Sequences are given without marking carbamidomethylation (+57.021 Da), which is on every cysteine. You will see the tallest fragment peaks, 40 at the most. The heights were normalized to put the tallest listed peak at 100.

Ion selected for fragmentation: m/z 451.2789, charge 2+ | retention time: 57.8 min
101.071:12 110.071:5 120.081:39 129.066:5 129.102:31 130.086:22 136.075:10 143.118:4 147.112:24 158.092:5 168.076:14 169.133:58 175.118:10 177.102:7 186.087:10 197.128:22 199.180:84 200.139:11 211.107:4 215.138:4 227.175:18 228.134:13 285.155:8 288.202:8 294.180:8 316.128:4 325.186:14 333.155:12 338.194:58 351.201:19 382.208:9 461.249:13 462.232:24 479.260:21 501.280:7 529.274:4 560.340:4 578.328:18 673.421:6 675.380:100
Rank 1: LLPVQGFK
How sure: firm, 99%
Alternative assignments: nothing close
Modified residues: none
Molecular formula: C44H72N10O10
Calculated monoisotopic mass: 900.5433 Da
Mass error: -0.0 ppm
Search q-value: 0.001
Taxon: Brugia malayi
Precursor neutral mass: 900.543 Da
Assigned peaks: 101.071 is imm(Q) | 120.081 is imm(F) | 129.102 is y1-H2O | 130.086 is y1-NH3 | 147.112 is y1 | 158.092 is internal QG-CO | 169.133 is internal PV-CO | 186.087 is internal QG | 197.128 is internal PV | 199.180 is a2 | 200.139 is internal VQ-CO | 227.175 is b2 | 228.134 is internal VQ | 285.155 is internal VQG | 294.180 is y2 | 325.186 is internal PVQ | 333.155 is internal QGF | 338.194 is y6++ | 351.201 is y3 | 382.208 is internal PVQG | 461.249 is y4-H2O | 462.232 is y4-NH3 | 479.260 is y4 | 529.274 is internal PVQGF | 578.328 is y5 | 675.380 is y6

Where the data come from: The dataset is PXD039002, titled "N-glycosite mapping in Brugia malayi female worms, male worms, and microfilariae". Biological source: Brugia malayi. The sample: material: microfilariae; time: microfilariae; treatment: PNGase F deglycosylation in 18O water; extract: total tryptic peptides (no enrichment). The protease here was trypsin. The instrument was Q Exactive, and the fragmentation method was HCD.